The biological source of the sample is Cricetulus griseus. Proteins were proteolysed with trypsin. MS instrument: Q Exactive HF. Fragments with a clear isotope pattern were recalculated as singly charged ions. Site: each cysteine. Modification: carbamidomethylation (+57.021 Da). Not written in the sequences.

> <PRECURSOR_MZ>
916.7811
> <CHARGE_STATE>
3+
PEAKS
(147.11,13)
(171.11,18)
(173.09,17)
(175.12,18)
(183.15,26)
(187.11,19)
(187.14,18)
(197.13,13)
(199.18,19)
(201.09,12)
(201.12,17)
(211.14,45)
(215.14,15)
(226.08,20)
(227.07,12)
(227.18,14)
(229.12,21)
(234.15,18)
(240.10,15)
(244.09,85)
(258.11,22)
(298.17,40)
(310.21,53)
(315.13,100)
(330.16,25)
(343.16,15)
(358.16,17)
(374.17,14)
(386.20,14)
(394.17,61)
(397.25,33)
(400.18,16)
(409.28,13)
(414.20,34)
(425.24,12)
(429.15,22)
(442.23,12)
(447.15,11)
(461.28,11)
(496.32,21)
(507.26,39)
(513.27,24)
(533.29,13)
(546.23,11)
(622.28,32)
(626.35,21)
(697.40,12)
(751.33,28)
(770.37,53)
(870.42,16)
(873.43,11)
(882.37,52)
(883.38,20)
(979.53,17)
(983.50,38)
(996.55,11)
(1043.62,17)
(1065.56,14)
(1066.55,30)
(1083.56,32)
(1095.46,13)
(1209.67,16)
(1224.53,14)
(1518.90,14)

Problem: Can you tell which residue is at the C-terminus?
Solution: Lysine, K.

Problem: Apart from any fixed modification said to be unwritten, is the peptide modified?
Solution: No.

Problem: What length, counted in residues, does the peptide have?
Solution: It has 24 residues.

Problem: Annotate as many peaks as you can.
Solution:
- y1, 147.11
- y2, 234.15
- y3, 394.17
- y4, 507.26
- y5, 622.28
- y6, 751.33
- y7, 882.37
- y9, 1095.46
- y10, 1224.53
- b4, 400.18
- b5, 513.27
- b6, 626.35
- b8, 870.42
- b9, 983.50
- internal TID, 330.16
- internal VEN, 343.16
- internal LED, 358.16
- internal AEQI, 442.23

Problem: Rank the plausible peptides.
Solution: AAEQILEDLITIDVENVMEDICSK (99%)

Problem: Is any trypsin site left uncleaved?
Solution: Missed sites: 0.

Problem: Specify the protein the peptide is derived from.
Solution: Nuclear pore complex protein Nup160 (Nup160, A0A8C2MZK6), residues 604 to 627 (not unique: other genes encoding it, 1).